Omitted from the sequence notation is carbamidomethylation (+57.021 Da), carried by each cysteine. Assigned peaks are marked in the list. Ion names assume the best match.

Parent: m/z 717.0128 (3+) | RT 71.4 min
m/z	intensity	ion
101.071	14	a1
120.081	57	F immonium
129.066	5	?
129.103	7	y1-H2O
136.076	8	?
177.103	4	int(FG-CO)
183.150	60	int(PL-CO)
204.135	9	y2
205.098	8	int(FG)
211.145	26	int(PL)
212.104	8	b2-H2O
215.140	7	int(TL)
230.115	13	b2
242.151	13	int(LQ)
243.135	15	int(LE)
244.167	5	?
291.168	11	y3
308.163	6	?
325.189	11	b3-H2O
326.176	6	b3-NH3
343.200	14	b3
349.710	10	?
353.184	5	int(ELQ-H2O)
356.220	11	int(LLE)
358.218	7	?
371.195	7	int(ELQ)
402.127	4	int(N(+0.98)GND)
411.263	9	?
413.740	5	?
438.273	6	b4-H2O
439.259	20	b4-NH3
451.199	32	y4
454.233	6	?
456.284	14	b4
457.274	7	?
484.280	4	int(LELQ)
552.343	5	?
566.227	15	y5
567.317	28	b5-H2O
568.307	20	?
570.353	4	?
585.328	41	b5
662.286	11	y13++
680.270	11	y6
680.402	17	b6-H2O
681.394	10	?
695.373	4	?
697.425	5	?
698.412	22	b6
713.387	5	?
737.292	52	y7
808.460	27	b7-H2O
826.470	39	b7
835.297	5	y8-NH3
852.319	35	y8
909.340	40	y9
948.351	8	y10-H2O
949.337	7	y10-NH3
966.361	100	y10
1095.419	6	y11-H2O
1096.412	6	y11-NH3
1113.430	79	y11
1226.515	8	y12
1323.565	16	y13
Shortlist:
#1 QTLLELQPLFGGN(+0.98)GNDCSGK (99%)
Modified residues: deamidation on N13
Molecular formula: C91H145N25O33S
Calculated mass: 2148.0157 Da
Error: +0.4 ppm
Intensity explained: 89%
Bond coverage: 17 of 19
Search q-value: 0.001
Source protein: Serotransferrin (LOC113916747, A0A6J2CBT6)
Position in protein: 629-648
Taxon: Zalophus californianus
Observed mass: 2148.017 Da

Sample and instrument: The sample was taken from Zalophus californianus. Re-analysis of undepleted plasma from California sea lions with or without chronic domoic acid toxicosis, to find candidate protein markers of the disease. 31 plasma samples (14 with toxicosis, 17 without) were analysed in randomized order by label-free shotgun proteomics, with a pooled sample as technical replicate. Sample conditions: material: plasma, undepleted. The protease here was trypsin. Tandem mass spectra were obtained on Orbitrap Fusion Lumos.